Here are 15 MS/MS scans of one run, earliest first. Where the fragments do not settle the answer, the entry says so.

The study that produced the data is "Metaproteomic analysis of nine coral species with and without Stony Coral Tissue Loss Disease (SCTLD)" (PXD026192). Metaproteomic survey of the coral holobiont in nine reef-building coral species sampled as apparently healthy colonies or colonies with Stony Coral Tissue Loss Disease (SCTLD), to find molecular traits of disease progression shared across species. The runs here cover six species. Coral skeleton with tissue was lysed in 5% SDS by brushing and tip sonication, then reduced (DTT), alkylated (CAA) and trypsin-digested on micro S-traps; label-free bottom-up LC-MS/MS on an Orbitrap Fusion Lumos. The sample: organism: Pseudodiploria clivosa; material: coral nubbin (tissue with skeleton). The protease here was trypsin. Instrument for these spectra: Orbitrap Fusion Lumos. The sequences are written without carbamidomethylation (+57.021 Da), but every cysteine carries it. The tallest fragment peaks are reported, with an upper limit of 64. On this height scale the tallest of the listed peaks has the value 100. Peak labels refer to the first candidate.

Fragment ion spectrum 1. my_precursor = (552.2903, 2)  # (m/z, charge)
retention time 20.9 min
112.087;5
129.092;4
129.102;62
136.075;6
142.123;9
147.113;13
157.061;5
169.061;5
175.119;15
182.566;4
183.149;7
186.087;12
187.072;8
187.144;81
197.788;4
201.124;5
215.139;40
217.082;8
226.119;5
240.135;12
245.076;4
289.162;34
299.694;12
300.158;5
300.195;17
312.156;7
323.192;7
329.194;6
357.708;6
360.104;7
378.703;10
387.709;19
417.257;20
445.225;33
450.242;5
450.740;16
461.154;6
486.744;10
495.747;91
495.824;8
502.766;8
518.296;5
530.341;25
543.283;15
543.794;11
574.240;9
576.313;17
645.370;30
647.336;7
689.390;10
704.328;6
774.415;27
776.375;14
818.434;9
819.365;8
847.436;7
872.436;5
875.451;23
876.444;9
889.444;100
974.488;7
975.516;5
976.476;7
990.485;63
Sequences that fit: unknown

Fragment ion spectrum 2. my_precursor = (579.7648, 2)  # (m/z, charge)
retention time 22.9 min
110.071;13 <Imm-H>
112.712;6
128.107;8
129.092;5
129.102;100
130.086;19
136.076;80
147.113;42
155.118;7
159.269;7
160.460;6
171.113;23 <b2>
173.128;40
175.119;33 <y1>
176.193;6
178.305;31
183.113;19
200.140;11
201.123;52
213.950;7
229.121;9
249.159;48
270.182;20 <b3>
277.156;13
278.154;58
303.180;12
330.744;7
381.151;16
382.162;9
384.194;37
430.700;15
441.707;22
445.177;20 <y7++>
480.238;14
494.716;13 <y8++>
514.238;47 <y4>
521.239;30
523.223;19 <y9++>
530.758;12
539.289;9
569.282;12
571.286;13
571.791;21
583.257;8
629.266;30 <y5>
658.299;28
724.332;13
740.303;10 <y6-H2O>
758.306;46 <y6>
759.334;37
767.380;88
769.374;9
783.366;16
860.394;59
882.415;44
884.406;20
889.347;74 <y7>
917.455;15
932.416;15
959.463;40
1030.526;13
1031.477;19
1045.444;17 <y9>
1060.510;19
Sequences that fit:
- LGVMEDHSN(+0.98)R | very likely
Calculated monoisotopic mass: 1157.5135 Da

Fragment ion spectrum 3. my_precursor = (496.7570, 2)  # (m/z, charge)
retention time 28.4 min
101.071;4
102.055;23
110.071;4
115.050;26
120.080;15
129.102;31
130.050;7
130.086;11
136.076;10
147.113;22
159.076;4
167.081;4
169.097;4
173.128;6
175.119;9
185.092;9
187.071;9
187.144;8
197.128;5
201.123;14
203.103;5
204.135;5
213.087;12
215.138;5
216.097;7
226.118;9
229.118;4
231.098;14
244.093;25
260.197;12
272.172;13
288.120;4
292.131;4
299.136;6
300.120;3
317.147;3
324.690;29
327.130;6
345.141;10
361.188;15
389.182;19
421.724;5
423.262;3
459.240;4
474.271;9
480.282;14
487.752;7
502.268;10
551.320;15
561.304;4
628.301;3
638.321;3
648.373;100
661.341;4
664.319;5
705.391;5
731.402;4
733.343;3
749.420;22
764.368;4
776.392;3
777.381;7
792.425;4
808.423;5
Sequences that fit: no reliable match

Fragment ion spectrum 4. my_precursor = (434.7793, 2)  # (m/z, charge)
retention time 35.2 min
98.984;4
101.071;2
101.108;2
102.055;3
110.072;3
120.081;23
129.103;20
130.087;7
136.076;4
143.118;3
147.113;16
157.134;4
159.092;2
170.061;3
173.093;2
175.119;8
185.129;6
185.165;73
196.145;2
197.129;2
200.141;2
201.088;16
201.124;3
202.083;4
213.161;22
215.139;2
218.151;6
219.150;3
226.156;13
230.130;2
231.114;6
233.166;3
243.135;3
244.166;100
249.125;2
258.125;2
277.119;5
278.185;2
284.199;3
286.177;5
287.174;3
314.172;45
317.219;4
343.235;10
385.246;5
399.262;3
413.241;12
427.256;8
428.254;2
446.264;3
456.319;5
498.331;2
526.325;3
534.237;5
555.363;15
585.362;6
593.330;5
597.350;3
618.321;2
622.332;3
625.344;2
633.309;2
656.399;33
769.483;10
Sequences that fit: no reliable match

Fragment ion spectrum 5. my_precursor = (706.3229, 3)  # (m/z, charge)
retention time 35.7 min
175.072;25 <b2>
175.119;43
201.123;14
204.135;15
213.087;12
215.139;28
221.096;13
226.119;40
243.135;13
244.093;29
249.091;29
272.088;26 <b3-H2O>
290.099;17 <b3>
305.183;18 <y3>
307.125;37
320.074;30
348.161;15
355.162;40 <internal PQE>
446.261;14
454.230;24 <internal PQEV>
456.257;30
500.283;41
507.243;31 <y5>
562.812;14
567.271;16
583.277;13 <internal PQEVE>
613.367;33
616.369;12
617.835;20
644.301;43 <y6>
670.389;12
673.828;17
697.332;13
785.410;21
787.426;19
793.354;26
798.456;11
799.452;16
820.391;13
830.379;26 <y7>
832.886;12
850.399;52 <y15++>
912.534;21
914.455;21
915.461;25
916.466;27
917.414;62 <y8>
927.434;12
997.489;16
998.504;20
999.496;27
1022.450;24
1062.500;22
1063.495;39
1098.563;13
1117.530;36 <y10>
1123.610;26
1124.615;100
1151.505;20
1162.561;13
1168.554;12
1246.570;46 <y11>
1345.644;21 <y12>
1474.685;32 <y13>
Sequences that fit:
- SSDQPQEVESLSWHSDGTK | near certain
Calculated monoisotopic mass: 2115.9345 Da

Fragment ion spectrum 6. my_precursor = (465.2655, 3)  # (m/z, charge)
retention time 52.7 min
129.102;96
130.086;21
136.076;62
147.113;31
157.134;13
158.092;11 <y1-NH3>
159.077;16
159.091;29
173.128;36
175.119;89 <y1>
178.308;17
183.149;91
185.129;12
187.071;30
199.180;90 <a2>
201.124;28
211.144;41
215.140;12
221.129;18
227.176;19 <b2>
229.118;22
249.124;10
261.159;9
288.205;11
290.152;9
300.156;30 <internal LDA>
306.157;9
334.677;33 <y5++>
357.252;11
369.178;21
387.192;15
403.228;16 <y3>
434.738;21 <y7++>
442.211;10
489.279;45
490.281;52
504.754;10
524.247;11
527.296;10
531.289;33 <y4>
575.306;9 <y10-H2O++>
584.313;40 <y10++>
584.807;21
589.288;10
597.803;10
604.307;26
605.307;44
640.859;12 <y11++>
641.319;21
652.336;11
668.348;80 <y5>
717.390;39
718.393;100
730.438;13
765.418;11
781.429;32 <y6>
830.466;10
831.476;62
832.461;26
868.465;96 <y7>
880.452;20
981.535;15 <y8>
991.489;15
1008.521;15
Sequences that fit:
- LLDALSLHQLN(+0.98)R | near certain
Calculated monoisotopic mass: 1392.7725 Da

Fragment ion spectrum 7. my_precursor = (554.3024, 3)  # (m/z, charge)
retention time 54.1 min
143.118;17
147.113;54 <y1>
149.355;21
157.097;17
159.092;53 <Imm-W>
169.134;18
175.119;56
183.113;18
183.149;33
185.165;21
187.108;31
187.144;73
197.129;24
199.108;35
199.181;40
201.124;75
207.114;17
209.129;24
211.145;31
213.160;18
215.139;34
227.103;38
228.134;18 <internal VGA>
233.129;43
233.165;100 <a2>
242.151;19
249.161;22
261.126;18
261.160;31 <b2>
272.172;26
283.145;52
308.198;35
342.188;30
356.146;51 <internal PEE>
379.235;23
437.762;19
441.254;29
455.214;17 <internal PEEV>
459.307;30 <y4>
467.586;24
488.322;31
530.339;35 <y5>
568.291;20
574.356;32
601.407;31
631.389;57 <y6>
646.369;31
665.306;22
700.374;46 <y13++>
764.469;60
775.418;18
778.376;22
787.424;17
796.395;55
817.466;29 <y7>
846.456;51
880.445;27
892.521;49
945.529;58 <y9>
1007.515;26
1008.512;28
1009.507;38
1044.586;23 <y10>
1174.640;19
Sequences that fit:
- FLPEEVGAWTAGVRK picked at isotope +1 | near certain
Calculated monoisotopic mass: 1658.8780 Da

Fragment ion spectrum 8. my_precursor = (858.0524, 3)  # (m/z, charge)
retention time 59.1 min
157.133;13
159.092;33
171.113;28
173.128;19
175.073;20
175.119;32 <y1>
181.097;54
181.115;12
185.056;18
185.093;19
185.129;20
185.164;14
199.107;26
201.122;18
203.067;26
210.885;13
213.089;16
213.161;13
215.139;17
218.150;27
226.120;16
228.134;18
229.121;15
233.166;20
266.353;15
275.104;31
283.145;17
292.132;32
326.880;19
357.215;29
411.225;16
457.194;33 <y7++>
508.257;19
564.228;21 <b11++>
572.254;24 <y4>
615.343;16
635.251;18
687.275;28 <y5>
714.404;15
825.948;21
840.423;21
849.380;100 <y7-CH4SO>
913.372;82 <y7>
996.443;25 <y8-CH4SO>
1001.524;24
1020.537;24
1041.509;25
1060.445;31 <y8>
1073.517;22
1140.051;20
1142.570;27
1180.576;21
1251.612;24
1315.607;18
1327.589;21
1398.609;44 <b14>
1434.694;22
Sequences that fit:
- DADSSAELSNHLASLFPEDSM(+15.99)YR picked at isotope +1 | very likely
Calculated monoisotopic mass: 2570.1231 Da

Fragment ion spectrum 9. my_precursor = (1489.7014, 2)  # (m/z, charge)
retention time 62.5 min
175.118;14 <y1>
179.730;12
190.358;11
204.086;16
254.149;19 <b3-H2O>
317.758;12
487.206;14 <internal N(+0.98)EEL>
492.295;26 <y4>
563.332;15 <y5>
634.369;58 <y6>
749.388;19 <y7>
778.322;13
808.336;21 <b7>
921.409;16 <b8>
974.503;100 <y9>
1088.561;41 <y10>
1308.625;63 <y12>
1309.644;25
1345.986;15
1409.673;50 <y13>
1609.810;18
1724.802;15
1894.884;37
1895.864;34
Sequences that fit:
- ASLYN(+0.98)EELVSMDTITGYNPQDAAGFIR picked at isotope +2 | very likely
Calculated monoisotopic mass: 2975.3859 Da

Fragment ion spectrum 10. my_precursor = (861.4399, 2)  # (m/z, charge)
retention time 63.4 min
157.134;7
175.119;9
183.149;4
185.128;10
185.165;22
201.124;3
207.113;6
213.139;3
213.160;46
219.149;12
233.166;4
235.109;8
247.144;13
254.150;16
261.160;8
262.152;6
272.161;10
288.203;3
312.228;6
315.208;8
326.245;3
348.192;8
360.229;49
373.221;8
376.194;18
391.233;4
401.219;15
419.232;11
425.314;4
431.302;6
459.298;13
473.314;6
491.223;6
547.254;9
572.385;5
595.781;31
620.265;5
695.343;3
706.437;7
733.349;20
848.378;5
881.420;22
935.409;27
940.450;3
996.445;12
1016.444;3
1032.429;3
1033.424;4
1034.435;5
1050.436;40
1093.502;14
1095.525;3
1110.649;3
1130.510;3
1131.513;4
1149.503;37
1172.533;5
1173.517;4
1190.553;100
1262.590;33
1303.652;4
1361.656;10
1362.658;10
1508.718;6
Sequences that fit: no peptide assigned

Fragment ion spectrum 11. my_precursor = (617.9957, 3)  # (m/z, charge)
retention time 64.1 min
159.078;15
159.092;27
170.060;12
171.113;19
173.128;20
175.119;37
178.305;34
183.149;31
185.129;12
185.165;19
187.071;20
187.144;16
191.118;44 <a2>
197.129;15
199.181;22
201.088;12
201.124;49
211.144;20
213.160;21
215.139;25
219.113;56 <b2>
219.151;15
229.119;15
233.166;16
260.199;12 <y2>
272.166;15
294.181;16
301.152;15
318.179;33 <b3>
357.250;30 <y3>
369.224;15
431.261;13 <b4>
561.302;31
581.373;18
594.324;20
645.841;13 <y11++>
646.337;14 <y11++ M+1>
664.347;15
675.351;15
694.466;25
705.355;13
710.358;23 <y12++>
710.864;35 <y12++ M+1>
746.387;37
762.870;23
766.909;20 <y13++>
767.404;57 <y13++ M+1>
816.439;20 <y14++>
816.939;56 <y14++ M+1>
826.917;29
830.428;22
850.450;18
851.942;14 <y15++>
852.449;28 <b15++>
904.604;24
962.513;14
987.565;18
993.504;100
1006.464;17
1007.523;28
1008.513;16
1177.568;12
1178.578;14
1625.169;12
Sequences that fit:
- FAVLEVAREDEFSPLK picked at isotope +2 | near certain
Calculated monoisotopic mass: 1848.9622 Da

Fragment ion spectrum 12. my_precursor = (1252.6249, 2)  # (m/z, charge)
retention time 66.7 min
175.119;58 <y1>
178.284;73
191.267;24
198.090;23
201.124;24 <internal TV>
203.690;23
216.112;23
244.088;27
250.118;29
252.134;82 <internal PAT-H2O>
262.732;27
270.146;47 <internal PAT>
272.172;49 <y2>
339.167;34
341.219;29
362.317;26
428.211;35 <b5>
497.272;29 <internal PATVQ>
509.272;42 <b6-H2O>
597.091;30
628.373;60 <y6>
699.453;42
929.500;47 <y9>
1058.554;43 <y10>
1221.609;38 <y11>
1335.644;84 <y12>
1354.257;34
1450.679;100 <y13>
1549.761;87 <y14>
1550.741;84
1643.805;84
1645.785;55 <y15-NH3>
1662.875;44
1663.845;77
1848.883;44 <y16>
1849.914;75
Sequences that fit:
- ASPATVQWLVDNYETAEGVSLPR picked at isotope +1 | likely
- ASPATVQ(+0.98)WLVDNYETAEGVSLPR | long shot

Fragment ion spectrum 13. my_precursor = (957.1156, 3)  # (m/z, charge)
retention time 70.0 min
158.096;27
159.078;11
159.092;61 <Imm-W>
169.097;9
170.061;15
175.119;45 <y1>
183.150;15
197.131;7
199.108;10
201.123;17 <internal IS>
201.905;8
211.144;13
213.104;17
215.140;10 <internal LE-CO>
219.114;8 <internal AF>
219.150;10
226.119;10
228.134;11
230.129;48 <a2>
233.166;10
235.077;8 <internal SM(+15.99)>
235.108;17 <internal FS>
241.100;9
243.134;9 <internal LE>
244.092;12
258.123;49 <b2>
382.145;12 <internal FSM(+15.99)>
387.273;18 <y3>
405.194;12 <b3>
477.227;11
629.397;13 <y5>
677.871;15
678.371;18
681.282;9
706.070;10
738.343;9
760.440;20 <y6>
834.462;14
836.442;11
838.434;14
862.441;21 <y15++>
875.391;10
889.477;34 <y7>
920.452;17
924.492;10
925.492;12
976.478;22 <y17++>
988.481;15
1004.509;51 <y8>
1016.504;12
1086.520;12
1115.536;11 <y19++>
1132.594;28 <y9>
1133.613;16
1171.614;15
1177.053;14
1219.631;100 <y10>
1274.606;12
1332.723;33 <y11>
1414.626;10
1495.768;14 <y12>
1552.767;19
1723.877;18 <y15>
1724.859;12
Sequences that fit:
- WAFSM(+15.99)YDLDGNGYISKDEMLEIVR picked at isotope +1 | near certain
Calculated monoisotopic mass: 2867.3146 Da

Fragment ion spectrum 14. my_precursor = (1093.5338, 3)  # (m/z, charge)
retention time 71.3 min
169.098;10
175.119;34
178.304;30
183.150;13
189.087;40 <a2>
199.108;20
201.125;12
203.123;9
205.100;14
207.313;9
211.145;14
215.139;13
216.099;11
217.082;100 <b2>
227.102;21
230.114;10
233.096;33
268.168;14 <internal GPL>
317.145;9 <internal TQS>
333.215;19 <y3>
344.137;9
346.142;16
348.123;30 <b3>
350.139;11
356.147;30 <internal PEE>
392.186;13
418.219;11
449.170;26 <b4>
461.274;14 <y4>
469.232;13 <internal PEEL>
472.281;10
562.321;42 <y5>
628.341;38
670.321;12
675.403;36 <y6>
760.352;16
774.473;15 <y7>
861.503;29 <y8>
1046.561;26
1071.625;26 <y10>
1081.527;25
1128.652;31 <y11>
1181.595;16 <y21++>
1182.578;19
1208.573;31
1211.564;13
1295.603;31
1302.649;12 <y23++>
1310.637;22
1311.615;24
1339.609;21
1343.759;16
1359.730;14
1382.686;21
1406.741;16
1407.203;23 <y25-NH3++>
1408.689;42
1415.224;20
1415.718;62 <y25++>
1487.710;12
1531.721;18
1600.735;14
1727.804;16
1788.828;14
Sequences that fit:
- SEMTPEELAQREQEEFN(+0.98)TGPLSVLTQSVK | long shot
- SEMTPEELAQREQ(+0.98)EEFNTGPLSVLTQSVK | long shot
- SEMTPEELAQ(+0.98)REQEEFNTGPLSVLTQSVK | long shot

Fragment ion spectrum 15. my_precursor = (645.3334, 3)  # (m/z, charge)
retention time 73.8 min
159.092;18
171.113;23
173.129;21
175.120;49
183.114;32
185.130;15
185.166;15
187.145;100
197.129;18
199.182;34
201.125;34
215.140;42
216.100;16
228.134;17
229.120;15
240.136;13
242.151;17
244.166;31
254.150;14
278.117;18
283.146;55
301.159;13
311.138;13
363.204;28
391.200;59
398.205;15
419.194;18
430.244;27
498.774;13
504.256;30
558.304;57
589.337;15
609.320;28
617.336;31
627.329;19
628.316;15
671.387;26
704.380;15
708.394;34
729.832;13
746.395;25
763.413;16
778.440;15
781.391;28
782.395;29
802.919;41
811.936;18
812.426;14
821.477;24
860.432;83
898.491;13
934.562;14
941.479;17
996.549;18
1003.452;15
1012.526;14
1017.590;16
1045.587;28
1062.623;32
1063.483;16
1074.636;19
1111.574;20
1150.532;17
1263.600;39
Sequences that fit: unknown